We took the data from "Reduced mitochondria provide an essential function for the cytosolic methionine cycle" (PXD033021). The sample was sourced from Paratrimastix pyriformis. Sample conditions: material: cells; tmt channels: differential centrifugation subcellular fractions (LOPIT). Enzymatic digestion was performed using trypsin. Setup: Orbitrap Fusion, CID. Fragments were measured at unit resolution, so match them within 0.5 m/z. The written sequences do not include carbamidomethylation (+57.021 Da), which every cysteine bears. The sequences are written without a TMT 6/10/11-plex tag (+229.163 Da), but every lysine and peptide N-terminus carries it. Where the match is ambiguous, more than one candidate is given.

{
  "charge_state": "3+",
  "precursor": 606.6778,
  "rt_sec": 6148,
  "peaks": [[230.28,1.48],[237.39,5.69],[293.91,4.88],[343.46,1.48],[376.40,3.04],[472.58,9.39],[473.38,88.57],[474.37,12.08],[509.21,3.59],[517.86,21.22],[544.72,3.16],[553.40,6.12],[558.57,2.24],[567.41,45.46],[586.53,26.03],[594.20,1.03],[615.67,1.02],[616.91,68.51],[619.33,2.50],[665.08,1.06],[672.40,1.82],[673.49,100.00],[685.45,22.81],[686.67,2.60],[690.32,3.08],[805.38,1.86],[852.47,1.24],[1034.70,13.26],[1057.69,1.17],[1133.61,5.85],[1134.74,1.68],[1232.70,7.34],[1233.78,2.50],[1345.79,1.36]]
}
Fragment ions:
y2^2: 237.39
y3^2: 293.91
y1: 376.40
b3: 472.58
y2: 473.38
y2+i: 474.37
b8^2: 517.86
b9-H2O^2: 558.57
b9^2: 567.41
y3: 586.53
b10^2: 616.91
b4: 619.33
b11^2: 673.49
y4: 685.45
b5: 690.32
b6: 805.38
b8: 1034.70
b9: 1133.61
b9+i: 1134.74
b10: 1232.70
b10+i: 1233.78
b11: 1345.79
Potential peptides:
1. AGNFADNDVVIPK (99%)
Explained intensity: 95%; Cleavages seen: 9 of 12; Protein match: 60S acidic ribosomal protein P0 (PAPYR_723, A0ABQ8UW67); Residues: 116-128; Protein's organism: Paratrimastix pyriformis